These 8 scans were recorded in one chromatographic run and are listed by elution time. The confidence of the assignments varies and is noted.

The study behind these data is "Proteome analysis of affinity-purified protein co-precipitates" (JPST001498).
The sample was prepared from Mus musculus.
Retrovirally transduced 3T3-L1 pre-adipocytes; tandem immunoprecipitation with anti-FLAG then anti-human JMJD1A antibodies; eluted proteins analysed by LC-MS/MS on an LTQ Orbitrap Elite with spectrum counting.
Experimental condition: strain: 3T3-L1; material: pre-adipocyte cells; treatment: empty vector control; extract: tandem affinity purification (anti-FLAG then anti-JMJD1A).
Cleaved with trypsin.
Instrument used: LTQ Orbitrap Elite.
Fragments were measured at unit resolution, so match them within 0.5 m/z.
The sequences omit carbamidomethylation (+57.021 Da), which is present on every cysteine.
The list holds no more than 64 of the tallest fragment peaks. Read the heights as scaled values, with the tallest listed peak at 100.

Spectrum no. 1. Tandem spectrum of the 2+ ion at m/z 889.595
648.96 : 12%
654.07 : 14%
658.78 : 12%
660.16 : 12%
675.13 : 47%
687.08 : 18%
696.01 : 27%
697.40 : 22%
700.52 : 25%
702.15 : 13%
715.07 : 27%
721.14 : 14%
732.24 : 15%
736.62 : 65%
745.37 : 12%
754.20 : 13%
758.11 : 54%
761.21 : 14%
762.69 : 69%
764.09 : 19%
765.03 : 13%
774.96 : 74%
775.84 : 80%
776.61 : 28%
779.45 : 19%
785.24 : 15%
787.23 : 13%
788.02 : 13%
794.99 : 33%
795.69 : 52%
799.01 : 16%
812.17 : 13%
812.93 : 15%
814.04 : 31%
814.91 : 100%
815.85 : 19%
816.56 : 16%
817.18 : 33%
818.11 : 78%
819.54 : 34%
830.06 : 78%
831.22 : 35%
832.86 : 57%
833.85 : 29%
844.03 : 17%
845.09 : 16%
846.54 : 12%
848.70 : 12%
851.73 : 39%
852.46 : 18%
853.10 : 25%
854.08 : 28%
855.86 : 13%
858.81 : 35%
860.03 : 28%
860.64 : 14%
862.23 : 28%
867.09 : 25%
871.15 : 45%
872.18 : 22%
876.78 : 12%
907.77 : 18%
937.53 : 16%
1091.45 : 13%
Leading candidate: none found

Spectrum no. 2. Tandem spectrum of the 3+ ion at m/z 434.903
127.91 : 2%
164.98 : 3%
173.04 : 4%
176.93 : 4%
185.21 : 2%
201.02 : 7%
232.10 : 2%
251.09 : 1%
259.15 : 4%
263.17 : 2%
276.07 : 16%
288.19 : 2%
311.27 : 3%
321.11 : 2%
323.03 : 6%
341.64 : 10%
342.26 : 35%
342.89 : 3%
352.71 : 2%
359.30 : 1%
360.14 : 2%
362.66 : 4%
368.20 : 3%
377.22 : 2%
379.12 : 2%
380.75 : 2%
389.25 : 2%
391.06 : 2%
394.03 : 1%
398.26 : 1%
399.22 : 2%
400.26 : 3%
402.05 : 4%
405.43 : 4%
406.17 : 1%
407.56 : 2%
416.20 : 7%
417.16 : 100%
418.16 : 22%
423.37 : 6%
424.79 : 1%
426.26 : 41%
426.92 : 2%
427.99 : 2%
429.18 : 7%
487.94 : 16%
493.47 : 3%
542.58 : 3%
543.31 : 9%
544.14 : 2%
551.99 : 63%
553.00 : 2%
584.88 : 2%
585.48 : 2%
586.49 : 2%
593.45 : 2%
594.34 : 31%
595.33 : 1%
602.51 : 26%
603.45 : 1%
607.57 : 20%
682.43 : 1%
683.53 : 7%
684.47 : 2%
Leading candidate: no confident match

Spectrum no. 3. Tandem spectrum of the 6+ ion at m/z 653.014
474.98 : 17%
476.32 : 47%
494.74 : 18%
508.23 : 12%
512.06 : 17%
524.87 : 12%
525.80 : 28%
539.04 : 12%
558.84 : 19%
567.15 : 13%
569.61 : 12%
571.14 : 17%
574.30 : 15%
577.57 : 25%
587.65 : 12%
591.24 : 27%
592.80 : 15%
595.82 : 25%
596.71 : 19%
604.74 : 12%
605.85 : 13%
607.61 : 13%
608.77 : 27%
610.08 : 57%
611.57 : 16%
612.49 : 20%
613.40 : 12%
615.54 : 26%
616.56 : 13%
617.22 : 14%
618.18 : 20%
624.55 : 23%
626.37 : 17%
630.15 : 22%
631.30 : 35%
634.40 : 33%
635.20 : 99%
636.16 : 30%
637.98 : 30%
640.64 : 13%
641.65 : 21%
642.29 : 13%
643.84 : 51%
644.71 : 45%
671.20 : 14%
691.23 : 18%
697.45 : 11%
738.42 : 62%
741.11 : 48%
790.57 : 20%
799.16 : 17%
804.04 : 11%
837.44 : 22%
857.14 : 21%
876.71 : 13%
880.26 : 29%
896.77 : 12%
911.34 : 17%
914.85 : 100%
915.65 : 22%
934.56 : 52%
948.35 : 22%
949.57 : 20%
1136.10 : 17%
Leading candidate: none found

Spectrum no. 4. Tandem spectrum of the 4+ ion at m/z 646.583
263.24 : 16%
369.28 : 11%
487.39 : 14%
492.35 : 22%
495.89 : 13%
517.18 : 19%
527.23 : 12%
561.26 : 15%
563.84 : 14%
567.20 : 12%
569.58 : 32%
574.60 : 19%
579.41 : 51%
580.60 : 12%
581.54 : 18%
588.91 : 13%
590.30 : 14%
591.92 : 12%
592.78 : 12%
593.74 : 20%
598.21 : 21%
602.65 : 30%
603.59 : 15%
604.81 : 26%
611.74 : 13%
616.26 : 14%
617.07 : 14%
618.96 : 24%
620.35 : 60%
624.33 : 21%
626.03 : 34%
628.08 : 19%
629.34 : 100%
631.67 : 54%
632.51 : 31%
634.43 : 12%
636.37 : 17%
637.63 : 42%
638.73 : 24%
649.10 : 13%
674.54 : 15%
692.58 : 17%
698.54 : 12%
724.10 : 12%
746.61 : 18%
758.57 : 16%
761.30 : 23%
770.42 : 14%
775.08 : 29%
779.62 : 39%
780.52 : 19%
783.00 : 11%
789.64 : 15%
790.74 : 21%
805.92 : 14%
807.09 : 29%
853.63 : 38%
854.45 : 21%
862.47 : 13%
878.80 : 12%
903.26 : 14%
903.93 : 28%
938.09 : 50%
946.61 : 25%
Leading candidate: no confident match

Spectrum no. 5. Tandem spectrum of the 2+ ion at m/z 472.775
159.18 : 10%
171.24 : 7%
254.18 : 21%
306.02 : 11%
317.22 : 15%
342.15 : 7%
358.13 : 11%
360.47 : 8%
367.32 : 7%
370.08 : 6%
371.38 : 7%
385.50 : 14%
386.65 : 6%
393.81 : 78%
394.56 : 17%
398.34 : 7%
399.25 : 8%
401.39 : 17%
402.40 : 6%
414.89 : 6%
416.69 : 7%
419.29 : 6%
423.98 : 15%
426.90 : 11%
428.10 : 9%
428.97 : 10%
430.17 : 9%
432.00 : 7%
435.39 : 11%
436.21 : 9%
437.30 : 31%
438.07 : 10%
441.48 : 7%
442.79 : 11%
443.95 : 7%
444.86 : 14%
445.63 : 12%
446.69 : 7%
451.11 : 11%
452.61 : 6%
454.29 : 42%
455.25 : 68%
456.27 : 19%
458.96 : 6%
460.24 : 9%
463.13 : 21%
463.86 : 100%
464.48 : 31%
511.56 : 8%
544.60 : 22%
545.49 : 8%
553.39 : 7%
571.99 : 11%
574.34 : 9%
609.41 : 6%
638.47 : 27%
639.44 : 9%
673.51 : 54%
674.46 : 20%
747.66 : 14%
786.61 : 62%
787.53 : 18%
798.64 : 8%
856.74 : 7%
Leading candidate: unassigned

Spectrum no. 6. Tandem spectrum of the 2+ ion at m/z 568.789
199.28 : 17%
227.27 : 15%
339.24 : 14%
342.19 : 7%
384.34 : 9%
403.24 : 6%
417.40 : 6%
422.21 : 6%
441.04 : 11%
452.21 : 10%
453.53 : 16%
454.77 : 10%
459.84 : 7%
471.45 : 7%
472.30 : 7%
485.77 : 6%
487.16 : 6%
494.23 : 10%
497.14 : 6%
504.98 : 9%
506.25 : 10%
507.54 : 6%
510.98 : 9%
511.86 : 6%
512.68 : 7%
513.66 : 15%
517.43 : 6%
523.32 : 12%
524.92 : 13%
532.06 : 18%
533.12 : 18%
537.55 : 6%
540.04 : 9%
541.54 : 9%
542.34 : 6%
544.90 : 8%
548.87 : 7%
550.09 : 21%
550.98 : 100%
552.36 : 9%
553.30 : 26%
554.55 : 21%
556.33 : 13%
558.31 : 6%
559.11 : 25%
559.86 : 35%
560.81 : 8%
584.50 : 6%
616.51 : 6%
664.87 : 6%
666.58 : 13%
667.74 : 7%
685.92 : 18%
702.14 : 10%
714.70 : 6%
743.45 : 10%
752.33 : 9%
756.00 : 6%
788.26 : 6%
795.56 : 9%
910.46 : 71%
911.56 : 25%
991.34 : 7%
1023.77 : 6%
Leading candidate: no peptide assigned

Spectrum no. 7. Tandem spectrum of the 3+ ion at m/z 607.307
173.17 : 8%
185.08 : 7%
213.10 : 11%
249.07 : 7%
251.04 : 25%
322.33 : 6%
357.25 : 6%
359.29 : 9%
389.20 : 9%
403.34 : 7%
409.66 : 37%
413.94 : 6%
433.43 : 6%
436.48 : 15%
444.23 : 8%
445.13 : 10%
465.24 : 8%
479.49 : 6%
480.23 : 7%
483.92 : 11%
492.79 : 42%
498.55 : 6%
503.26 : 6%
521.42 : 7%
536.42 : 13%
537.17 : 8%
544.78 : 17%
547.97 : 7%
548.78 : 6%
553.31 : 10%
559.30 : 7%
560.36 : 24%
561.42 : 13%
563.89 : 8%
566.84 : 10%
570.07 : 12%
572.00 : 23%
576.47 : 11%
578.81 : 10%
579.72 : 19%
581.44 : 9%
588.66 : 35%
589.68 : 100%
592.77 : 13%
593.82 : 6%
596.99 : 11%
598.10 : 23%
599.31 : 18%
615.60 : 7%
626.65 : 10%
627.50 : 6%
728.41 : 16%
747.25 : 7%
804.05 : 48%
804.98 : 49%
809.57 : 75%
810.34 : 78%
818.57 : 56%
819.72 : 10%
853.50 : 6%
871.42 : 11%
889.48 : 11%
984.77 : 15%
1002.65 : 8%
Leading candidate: EASGLSADSLARAESLDK
Estimated confidence: 0.25
Alternative assignments: something else - 0.75
Matched peaks: 357.25 [y3-H2O], 409.66 [b9++], 492.79 [y14+++ or b11-H2O++], 536.42 [y10-H2O++], 579.72 [b12++], 615.60 [b13++], 810.34 [y16++], 818.57 [y7], 819.72 [y7 M+1], 889.48 [y8]

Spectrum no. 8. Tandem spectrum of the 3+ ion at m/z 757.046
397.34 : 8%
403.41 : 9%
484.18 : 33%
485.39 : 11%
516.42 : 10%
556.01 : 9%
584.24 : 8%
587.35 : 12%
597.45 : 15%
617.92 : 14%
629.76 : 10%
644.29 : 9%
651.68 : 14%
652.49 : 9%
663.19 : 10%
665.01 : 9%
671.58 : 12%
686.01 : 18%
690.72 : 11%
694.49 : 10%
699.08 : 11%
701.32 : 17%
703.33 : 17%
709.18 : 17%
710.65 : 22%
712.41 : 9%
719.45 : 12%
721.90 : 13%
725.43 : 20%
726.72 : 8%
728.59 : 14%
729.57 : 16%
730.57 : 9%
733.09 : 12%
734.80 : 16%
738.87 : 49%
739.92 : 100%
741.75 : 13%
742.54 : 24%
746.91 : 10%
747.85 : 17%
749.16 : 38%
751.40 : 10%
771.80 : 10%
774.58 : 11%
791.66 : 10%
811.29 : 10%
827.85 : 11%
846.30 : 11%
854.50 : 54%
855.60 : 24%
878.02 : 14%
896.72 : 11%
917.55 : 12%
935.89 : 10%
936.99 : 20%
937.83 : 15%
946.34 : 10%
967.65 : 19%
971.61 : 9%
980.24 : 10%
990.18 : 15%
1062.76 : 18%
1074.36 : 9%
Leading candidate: no reliable match